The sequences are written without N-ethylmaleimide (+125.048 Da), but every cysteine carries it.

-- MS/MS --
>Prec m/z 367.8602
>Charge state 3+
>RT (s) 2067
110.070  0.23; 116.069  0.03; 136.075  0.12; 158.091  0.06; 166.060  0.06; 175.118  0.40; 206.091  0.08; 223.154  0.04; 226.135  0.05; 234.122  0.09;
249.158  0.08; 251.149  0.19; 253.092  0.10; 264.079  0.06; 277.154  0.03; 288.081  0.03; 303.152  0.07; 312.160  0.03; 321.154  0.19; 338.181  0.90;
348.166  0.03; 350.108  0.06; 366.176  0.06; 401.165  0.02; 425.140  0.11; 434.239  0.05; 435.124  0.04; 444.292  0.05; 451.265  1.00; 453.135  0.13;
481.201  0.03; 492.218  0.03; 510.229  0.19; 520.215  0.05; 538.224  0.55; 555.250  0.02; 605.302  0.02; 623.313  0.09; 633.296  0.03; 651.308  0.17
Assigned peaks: 451.265: y(3) | 338.181: y(2) | 538.224: b(5) | 175.118: y(1) | 110.070: immonium H | 321.154: y(2)-17 | 510.229: a(5) | 251.149: b(2) | 651.308: b(6) | 136.075: immonium Y | 425.140: internal-HDDG | 253.092: internal-HD | 623.313: a(6) | 249.158: internal-IY-28 | 158.091: y(1)-17 | 366.176: b(3) | 226.135: y(3)^2 | 520.215: b(5)-18 | 434.239: y(3)-17 | 223.154: a(2) | 481.201: b(4) | 348.166: b(3)-18 | 633.296: b(6)-18 | 277.154: internal-IY | 288.081: internal-DDG | 401.165: internal-DDGI
Top hit: LHDDGIIYR
Assignment confidence: 0.99
Alternative assignments: none
PTMs: none
Formula: C49H76N14O15
Theoretical neutral mass: 1100.5615 Da
Precursor mass error: -2.4 ppm
Intensity explained: 86%
Order taken from the database: L1-H2

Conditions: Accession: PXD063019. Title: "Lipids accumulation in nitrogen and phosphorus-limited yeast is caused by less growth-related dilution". Species listed for the study: Yarrowia lipolytica and Rhodotorula toruloides. Sample details: strain: IFO0880; material: cells; method: label-free data-dependent acquisition, Orbitrap Fusion Lumos. Proteolysis was carried out with trypsin. The peptide ions were fragmented by HCD.